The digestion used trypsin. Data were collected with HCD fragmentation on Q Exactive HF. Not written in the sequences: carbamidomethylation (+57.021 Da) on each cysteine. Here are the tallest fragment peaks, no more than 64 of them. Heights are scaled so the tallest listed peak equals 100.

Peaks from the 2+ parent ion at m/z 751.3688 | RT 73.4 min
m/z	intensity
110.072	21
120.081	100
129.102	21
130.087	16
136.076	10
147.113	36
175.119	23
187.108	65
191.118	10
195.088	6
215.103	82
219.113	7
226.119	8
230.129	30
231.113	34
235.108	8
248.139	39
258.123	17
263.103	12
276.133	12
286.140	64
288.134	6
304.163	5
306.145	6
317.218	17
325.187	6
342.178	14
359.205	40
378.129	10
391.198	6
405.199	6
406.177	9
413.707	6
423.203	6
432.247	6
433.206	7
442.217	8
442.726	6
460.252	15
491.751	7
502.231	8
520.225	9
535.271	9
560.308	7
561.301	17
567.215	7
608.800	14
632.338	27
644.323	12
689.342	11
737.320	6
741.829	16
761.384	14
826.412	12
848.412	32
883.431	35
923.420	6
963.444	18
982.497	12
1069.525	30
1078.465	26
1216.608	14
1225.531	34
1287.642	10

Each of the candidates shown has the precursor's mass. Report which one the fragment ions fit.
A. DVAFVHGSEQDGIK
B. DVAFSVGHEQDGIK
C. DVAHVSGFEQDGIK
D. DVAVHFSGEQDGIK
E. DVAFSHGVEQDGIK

Which one? B, DVAFSVGHEQDGIK. b and y ions matched: 14 for A, 20 for B, 12 for C, 11 for D and 16 for E.

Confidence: very high, 99%
Ion assignments: {"147.113": "y1", "317.218": "y3", "432.247": "y4", "560.308": "y5", "689.342": "y6", "826.412": "y7", "413.707": "y7^2", "883.431": "y8", "442.217": "y8^2", "982.497": "y9", "491.751": "y9^2", "1069.525": "y10", "535.271": "y10^2", "1216.608": "y11", "608.800": "y11^2", "1287.642": "y12", "644.323": "y12^2", "215.103": "b2", "286.140": "b3", "433.206": "b4", "129.102": "y1-H2O", "130.087": "y1-NH3", "405.199": "y7-NH3^2", "502.231": "b5-H2O", "1225.531": "b12-NH3", "187.108": "a2", "191.118": "internal AF-CO", "195.088": "internal GH", "219.113": "internal AF", "235.108": "internal FS", "288.134": "internal AFS-H2O", "306.145": "internal AFS", "391.198": "internal FSVG", "110.072": "Imm-H", "120.081": "Imm-F"}